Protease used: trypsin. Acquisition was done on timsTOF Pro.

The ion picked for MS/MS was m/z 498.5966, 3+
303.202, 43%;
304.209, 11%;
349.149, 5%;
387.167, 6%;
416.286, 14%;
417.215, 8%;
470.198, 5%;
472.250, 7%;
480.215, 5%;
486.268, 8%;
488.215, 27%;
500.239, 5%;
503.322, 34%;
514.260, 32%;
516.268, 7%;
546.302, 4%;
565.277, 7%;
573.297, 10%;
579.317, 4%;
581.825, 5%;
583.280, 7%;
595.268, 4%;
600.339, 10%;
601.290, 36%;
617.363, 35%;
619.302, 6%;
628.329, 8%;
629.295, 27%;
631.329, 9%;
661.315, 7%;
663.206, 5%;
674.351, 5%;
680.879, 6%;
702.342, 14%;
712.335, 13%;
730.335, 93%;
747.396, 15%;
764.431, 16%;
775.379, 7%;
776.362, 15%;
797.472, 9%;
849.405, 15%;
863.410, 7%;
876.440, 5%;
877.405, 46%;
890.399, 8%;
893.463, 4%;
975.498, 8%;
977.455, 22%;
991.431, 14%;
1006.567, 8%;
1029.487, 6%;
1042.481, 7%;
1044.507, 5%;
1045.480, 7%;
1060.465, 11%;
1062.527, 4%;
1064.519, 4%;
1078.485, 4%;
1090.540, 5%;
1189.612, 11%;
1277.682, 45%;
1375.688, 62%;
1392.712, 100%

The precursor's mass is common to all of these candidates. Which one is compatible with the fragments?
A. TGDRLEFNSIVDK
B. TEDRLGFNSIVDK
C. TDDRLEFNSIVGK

C, i.e. TDDRLEFNSIVGK. Series b and y, matched ions: 1 for A, 1 for B and 16 for C.

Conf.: very likely
Annotated peaks:
ion	m/z
y3	303.202
internal-FNS	349.149
y4	416.286
b4-H2O	470.198
b4	488.215
y5	503.322
internal-DRLE	514.260
internal-RLEF	546.302
a5	573.297
y10++	581.825
b5-H2O	583.280
y6-NH3	600.339
b5	601.290
y6	617.363
a6	702.342
b6-H2O	712.335
b6	730.335
y7-NH3	747.396
y7	764.431
a7	849.405
y8-NH3	876.440
b7	877.405
y8	893.463
b8	991.431
y9	1006.567
b9-H2O	1060.465
b9	1078.485
y11	1277.682
y12-NH3	1375.688
y12	1392.712